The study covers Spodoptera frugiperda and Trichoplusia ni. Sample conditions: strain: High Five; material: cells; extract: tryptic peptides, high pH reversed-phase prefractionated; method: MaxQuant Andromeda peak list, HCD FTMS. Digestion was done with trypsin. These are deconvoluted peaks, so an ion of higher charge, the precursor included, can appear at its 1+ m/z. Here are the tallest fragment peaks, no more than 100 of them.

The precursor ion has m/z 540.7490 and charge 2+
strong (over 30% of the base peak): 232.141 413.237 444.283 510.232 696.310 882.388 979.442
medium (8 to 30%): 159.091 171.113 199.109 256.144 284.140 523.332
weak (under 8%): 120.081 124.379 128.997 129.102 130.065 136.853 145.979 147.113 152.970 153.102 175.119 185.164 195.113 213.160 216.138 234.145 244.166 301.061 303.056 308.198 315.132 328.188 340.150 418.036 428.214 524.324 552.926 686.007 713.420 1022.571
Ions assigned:
* 175.119 = y1 +R
* 232.141 = y2 +G
* 510.232 = y4 +YD
* 696.310 = y5 +W
* 882.388 = y6 +W
* 979.442 = y7 +P
* 199.109 = b2 +TP
* 340.150 = y5-17(2+)
* 171.113 = a2
* 256.144 = int. PW-28
* 284.140 = int. PW
* 159.091 = immonium W
Candidates:
  TPWWYDGR - almost certain
Modified residues: none; Elemental formula: C52H65N13O13; Precursor error: +0.9 ppm; Bond coverage: 6 of 7; Protein: Carboxypeptidase (LOC113493178, A0A7E5VET8); Protein's organism: Trichoplusia ni; Observed mass: 1079.483 Da; Residues the ladder does not order: Y5-D6